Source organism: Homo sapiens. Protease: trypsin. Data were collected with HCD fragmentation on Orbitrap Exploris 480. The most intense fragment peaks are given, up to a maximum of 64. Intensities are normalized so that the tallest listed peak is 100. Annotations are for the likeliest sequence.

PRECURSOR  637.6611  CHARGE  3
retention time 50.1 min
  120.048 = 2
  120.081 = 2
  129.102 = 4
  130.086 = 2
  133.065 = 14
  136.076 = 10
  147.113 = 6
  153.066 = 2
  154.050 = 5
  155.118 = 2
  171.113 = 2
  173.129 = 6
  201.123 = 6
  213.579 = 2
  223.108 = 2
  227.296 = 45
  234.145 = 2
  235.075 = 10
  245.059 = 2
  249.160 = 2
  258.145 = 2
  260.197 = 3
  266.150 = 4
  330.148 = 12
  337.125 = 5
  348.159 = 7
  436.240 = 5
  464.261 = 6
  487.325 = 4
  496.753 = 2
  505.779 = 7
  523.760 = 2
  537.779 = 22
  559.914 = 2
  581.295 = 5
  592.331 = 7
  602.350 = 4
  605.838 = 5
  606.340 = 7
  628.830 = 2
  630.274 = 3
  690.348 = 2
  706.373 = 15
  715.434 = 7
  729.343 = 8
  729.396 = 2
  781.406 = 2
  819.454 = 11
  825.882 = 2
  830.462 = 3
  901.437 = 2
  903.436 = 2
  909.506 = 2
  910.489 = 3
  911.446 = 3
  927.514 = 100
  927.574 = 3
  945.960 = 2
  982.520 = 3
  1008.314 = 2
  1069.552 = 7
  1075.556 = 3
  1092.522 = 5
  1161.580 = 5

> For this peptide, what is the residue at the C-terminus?
It is lysine (K).

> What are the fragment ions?
* 129.102 = y1-H2O
* 130.086 = y1-NH3
* 136.076 = Y immonium
* 147.113 = y1
* 234.145 = y2
* 258.145 = b2
* 436.240 = y4
* 592.331 = y6
* 630.274 = b5
* 706.373 = y7
* 729.343 = b6
* 819.454 = y8
* 911.446 = b8-H2O
* 982.520 = y9
* 1069.552 = y10
* 1092.522 = b9

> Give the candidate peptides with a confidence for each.
- EKEDQVLSYINGVTTSK - 99%

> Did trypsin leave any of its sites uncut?
Yes, 1: after K2.

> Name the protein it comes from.
Endothelial cell-selective adhesion molecule (ESAM, Q96AP7), residues 79 to 95.

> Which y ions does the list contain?
y1, y2, y4, y6, y7, y8, y9 and y10.